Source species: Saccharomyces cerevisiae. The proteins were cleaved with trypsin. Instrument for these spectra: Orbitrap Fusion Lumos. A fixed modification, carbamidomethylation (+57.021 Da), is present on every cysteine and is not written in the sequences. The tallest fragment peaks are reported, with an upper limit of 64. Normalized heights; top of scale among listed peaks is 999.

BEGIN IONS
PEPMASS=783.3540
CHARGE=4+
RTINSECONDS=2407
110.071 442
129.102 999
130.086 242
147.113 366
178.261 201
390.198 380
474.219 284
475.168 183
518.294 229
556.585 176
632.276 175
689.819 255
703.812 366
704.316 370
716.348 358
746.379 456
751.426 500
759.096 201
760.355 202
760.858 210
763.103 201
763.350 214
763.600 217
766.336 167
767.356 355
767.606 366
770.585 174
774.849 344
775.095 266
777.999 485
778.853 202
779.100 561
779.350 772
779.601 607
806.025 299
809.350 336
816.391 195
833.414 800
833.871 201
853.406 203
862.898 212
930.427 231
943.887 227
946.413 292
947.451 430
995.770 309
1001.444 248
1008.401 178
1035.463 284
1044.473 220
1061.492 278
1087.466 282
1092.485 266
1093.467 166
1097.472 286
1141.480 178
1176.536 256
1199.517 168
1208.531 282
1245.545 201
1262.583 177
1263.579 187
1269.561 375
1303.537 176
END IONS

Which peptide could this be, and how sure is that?
KTEDEIHEDTAHLM(+15.99)TTSNNNSNNKNEK (very high, 99%)

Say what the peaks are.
{"147.113": "y1", "390.198": "y3", "518.294": "y4", "746.379": "y6", "833.414": "y7", "947.451": "y8", "1061.492": "y9", "1262.583": "y11", "862.898": "y15(2+)", "1001.444": "y26(3+)", "474.219": "b4", "716.348": "b6", "853.406": "b7", "1097.472": "b9", "1269.561": "b11", "703.812": "b12(2+)", "760.355": "b13(2+)", "833.871": "b14(2+)", "1035.463": "b18(2+)", "1092.485": "b19(2+)", "129.102": "y1-H2O", "130.086": "y1-NH3", "816.391": "y7-NH3", "930.427": "y8-NH3", "1044.473": "y9-NH3", "1245.545": "y11-NH3", "1199.517": "y21-NH3(2+)", "767.356": "precursor-CH4SO(4+)", "778.853": "precursor-H2O(4+)", "779.100": "precursor-NH3(4+)", "475.168": "internal TEDE", "110.071": "immonium H", "704.316": "b12(2+) iso1", "760.858": "b13(2+) iso1", "767.606": "precursor-CH4SO(4+) iso1", "779.350": "precursor-NH3(4+) iso1", "779.601": "precursor-NH3(4+) iso2", "1263.579": "y11 iso1"}

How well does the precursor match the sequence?
Calculation gives m/z 783.3549, hence an error of -1.2 ppm.

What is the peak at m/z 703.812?
Identity of m/z 703.812: b12(2+) - the first 12 residues (KTEDEIHEDTAH), charge 2+.

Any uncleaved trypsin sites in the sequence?
2 missed, following K1 and K24.

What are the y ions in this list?
y1, y3, y4, y6, y7, y8, y9, y11, y15 and y26.